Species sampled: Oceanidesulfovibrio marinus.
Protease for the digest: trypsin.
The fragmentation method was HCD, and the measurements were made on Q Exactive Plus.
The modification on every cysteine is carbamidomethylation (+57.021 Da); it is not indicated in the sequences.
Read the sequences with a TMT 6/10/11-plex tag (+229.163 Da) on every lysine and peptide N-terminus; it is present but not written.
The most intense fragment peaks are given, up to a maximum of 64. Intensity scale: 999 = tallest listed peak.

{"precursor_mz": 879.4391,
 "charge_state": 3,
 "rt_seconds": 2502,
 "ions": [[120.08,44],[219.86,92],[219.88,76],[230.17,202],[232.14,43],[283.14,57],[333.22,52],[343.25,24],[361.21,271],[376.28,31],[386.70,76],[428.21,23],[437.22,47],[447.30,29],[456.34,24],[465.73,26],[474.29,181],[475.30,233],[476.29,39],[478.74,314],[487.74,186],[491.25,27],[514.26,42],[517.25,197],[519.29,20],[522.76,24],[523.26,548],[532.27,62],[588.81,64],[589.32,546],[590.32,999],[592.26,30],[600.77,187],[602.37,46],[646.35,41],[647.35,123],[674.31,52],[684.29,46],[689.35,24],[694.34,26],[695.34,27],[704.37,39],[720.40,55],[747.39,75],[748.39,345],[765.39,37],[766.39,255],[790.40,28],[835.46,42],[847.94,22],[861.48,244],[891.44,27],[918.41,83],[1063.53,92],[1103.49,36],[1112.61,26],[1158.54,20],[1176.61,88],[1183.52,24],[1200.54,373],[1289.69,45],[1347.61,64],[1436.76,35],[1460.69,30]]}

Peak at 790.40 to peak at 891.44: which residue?
That is a gap of 101.04, so it matches threonine (T) (residue mass 101.05).

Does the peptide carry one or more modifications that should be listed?
Yes. What should be reported: oxidation on M1.

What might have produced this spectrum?
M[Oxidation]NPTTTTALLFPGQGSQEPGMGR
Certainty: 0.99
Alternatives: nothing close

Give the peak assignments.
imm F (120.08), cleaved tag (230.17), y2 (232.14), PGQ internal (283.14), b2 (491.25), y5 (517.25), y12-NH3 2+ (592.26), y12 2+ (600.77), y13 2+ (674.31), b4 (689.35), b5 (790.40), b6 (891.44), y9 (918.41), b8 (1063.53), y11 (1103.49), b9-CH4SO (1112.61), b9 (1176.61), y12-NH3 (1183.52), y12 (1200.54), b10 (1289.69), y13 (1347.61), b11 (1436.76), y14 (1460.69)

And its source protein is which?
Malonyl CoA-acyl carrier protein transacylase (E8L03_00730, A0ABX6NAB1), residues 1 to 23 (other genes whose proteins hold it: 1).

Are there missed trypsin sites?
None were missed.

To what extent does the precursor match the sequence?
theoretical_mz=879.4385; error=+0.7 ppm.

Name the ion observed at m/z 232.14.
Assignment for m/z 232.14: y2, i.e. the last 2 residues (GR), charge 1+.